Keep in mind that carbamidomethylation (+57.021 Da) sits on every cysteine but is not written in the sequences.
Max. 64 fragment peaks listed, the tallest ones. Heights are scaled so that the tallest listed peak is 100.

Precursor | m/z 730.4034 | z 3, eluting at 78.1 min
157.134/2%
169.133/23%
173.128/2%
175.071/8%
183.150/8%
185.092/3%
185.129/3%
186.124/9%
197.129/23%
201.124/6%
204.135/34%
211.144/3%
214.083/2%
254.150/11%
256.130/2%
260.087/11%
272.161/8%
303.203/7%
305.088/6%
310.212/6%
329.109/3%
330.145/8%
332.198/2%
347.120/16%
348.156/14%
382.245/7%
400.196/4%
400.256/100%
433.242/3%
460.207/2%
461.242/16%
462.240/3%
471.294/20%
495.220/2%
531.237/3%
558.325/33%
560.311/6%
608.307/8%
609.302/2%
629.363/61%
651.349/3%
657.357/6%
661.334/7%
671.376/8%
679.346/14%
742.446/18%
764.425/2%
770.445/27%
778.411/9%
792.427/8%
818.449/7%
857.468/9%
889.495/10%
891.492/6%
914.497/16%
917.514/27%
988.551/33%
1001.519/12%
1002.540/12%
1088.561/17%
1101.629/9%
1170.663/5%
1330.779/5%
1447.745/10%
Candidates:
1) VPIPSYLFALSSGDIASAPVGK, very strong
Modifications: none; Calculated mass: 2188.1780 Da; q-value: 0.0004; Organism: Sordaria macrospora; Measured neutral mass: 2188.188 Da; Order not fixed by the main ion series: V1-P2, P4-Y6, G21-K22
Fragment matches: 400.256 (y4), 629.363 (y7), 204.135 (y2), 558.325 (y6), 988.551 (b9), 917.514 (b8), 770.445 (b7), 197.129 (b2), 169.133 (a2), 471.294 (y5), 742.446 (y8), 1088.561 (y12), 347.120 (int(SSGD)), 461.242 (int(IPSY)), 914.497 (y10), 679.346 (int(PSYLFA)), 348.156 (int(PSY)), 1001.519 (y11), 260.087 (int(SGD)), 254.150 (int(PVG)), 1447.745 (b14), 1101.629 (b10), 857.468 (y9), 186.124 (y2-H2O), 175.071 (int(SS)), 183.150 (int(PI-CO)), 272.161 (int(ALS)), 671.376 (int(PIPSYL)), 330.145 (int(PSY-H2O)), 608.307 (int(PSYLF)), 303.203 (y3), 382.245 (y4-H2O), 657.357 (b6), 201.124 (int(LS)), 310.212 (b3), 1170.663 (b11-H2O), 185.129 (int(AL)), 211.144 (int(PI)), 185.092 (int(PS)), 256.130 (int(SAP)), 157.134 (int(AL-CO)), 332.198 (int(LFA)), 173.128 (int(LS-CO))

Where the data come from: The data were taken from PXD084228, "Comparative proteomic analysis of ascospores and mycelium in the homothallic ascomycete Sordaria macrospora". Derived from Sordaria macrospora. Conditions of this sample: genotype: wild type; medium: SWG medium. The proteins underwent trypsin digestion. Mass spectrometer: Q Exactive HF. Fragmentation method: HCD.